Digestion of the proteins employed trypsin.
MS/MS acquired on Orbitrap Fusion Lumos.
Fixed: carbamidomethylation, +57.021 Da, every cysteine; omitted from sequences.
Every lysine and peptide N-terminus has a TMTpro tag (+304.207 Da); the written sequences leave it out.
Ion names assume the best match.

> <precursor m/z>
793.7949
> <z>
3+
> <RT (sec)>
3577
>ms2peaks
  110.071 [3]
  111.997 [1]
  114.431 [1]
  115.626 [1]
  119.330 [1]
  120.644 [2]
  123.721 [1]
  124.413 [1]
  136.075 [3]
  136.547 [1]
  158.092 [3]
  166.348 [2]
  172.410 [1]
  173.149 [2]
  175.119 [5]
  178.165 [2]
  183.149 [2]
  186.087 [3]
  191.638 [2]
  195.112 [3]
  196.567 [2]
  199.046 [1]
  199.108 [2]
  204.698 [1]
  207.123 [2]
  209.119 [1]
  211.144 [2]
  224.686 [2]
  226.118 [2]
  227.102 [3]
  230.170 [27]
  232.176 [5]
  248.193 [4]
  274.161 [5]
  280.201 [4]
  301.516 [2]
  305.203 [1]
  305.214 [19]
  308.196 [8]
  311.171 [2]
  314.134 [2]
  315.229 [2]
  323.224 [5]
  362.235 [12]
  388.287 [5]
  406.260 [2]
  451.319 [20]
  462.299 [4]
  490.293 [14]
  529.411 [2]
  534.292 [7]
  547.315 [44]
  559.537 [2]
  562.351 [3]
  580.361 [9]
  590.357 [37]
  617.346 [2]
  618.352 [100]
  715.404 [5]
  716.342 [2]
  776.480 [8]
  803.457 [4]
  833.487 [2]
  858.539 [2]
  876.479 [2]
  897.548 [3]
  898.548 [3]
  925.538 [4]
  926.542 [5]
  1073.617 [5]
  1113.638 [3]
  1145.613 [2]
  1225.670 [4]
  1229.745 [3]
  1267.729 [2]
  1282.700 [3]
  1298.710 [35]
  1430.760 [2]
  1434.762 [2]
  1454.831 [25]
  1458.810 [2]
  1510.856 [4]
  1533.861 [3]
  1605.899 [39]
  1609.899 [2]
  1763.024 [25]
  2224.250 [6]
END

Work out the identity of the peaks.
[(451.319, "y1"), (580.361, "y2"), (1454.831, "y7"), (362.235, "b1"), (490.293, "b2"), (547.315, "b3"), (618.352, "b4"), (715.404, "b5"), (925.538, "b7"), (562.351, "y2-H2O"), (462.299, "a2"), (590.357, "a4"), (897.548, "a7"), (226.118, "int(GAP)"), (308.196, "int(PPL)"), (314.134, "int(PES)"), (534.292, "int(PPLPE)"), (305.214, "whole tag"), (898.548, "a7 iso1")]

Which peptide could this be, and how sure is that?
GQGAPPLPESEKEK
Confidence: 0.99

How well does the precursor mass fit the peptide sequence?
That is an error of +0.1 ppm, since the calculated m/z is 793.7948.

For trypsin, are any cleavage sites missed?
The enzyme failed to cut after K12, giving a count of 1.